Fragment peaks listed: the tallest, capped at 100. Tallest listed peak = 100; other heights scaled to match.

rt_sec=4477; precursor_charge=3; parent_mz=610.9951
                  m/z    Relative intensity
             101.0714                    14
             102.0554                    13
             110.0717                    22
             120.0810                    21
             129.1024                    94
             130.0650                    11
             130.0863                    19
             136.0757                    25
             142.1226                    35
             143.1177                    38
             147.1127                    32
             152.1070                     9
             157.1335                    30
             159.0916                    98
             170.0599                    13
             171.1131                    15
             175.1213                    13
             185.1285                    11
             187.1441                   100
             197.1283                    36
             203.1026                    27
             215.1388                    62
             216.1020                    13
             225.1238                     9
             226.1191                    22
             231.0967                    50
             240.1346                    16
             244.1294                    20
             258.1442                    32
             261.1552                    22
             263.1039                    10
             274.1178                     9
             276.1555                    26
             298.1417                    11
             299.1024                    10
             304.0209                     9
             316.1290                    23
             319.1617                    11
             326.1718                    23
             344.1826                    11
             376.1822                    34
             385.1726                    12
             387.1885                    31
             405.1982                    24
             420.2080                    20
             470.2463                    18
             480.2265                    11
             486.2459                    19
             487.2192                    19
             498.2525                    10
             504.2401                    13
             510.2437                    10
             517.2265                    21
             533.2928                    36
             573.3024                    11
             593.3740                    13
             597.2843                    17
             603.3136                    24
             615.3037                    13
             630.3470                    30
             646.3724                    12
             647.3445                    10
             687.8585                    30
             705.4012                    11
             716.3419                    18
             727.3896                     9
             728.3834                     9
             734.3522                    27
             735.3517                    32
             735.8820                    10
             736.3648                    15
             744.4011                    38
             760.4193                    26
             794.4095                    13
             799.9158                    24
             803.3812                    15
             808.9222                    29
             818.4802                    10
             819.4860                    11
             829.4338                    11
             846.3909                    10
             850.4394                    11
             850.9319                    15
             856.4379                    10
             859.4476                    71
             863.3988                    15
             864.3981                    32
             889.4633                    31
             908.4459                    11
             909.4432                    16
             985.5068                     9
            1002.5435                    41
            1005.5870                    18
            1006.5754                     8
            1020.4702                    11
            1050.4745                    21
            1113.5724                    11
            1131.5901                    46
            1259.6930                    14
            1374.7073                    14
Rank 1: ITEIDKELENLKEEK
ID confidence: confident
Next best: none
Modifications: none | Formula: C79H135N19O30 | Calculated monoisotopic mass: 1829.9622 Da | Mass error: +0.7 ppm | Bonds covered: 14 of 14 | Protein's organism: Helicobacter cinaedi
Fragment matches: y1 at 147.11 | y2 at 276.16 | y3 at 405.20 | y3^2+ at 203.10 | y4 at 533.29 | y5 at 646.37 | y6 at 760.42 | y7 at 889.46 | y8 at 1002.54 | y9 at 1131.59 | y10 at 1259.69 | y10^2+ at 630.35 | y11 at 1374.71 | y11^2+ at 687.86 | y12^2+ at 744.40 | y13^2+ at 808.92 | y14^2+ at 859.45 | y14^3+ at 573.30 | b2 at 215.14 | b3 at 344.18 | b7 at 829.43 | y1-H2O at 129.10 | y1-NH3 at 130.09 | y2-H2O at 258.14 | y3-H2O at 387.19 | y9-H2O at 1113.57 | y12-NH3^2+ at 735.88 | y13-H2O^2+ at 799.92 | y14-H2O^2+ at 850.44 | y14-NH3^2+ at 850.93 | b2-H2O at 197.13 | b3-H2O at 326.17 | a2 at 187.14 | internal-TE at 231.10 | internal-DK at 244.13 | imm E at 102.06

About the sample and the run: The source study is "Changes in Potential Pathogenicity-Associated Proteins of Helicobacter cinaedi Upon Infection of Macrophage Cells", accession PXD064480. The material is from Helicobacter cinaedi CCUG 18818 = ATCC BAA-847. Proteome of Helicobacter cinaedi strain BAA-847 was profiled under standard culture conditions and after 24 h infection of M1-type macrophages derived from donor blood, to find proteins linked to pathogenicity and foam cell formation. Protease for the digest: trypsin. The mass spectrometer was Q Exactive HF.